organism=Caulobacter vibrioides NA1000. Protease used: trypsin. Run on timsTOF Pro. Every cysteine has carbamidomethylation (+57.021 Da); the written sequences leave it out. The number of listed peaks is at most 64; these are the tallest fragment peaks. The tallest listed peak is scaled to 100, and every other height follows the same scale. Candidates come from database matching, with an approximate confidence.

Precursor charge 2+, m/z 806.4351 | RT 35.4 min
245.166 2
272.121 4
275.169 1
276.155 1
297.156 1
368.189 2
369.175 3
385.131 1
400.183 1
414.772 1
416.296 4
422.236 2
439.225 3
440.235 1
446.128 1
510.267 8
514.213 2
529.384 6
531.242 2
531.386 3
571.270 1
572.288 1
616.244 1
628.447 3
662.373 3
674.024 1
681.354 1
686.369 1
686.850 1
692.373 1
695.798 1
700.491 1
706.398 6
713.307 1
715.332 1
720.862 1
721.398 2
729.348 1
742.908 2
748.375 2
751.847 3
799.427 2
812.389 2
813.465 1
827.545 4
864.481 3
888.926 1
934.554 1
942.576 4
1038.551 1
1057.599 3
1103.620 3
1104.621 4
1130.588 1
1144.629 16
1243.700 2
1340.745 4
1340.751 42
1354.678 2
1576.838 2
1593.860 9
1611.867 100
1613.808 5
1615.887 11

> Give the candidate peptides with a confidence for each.
* EAAPVSDDQAVILKR, 0.99

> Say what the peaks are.
272.121: b3+; 369.175: b4+; 416.296: y3+; 514.213: int. PVSDD; 529.384: y4+; 628.447: y5+; 662.373: y12-NH3++; 706.398: y13++; 827.545: y7+; 942.576: y8+; 1057.599: y9+; 1144.629: y10+; 1243.700: y11+; 1340.751: y12+; 1611.867: precursor+